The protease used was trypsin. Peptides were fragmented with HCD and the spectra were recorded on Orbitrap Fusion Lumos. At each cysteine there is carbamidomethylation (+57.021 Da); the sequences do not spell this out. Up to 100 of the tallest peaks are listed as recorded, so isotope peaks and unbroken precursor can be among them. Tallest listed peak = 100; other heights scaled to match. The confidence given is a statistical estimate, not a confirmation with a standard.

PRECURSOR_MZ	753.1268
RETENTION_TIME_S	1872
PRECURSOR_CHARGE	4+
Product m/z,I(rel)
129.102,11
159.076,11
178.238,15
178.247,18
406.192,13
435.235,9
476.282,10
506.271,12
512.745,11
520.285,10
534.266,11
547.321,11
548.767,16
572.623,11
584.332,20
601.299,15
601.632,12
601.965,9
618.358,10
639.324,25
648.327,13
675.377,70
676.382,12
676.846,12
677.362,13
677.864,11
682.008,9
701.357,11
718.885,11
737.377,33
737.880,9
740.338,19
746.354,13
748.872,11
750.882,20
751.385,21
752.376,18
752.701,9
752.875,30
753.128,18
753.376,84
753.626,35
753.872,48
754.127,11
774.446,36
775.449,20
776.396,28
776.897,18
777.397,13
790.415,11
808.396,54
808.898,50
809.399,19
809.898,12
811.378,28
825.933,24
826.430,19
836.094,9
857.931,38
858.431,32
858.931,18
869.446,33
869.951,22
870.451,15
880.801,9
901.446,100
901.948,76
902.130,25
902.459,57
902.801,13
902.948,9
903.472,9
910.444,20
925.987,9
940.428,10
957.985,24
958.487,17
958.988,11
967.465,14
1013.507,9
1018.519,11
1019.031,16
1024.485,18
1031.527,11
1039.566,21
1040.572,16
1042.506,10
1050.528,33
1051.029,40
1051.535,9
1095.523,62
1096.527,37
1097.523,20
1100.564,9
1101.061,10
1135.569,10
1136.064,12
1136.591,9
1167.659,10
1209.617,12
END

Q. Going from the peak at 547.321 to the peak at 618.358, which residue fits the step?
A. The gap equals 71.037 and corresponds to alanine (A), which has a residue mass of 71.037.

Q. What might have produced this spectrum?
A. ASM[Oxidation]PTHVAVGGALSVDM[Oxidation]ADKHQVGAALSTR (confidence 99%)

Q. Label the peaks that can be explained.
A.
476.28	y4
547.32	y5
618.36	y6
675.38	y7
774.45	y8
1039.57	y10
520.29	y10++
1167.66	y11
584.33	y11++
677.36	y13++
750.88	y14++
808.40	y15++
857.93	y16++
901.45	y17++
601.30	y17+++
957.99	y18++
1050.53	y21++
1135.57	y23++
790.42	y24+++
836.09	y25+++
902.13	y27+++
676.85	y27++++
159.08	b2
740.34	b7
811.38	b8
406.19	b8++
910.44	b9
967.47	b10
1024.49	b11
512.75	b11++
1095.52	b12
648.33	b14++
718.89	y14-CH4SO++
776.40	y15-CH4SO++
825.93	y16-CH4SO++
869.45	y17-CH4SO++
925.99	y18-CH4SO++
1013.51	y20-NH3++
903.47	b10-CH4SO
1031.53	b12-CH4SO
639.32	b14-H2O++
748.87	prec-NH3++++
753.13	prec++++
435.24	int PTHV
506.27	int PTHVA
601.63	y17+++ isotope
601.97	y17+++ 2nd isotope
676.38	y7 isotope
677.86	y13++ isotope
751.39	y14++ isotope
775.45	y8 isotope
776.90	y15-CH4SO++ isotope
777.40	y15-CH4SO++ 2nd isotope
808.90	y15++ isotope
809.40	y15++ 2nd isotope
809.90	y15++ 3rd isotope
826.43	y16-CH4SO++ isotope
858.43	y16++ isotope
858.93	y16++ 2nd isotope
869.95	y17-CH4SO++ isotope
870.45	y17-CH4SO++ 2nd isotope
901.95	y17++ isotope
902.46	y27+++ isotope
902.80	y27+++ 2nd isotope
958.49	y18++ isotope
958.99	y18++ 2nd isotope
1040.57	y10 isotope
1051.03	y21++ isotope
1051.54	y21++ 2nd isotope
1096.53	b12 isotope
1097.52	b12 2nd isotope
1136.06	y23++ isotope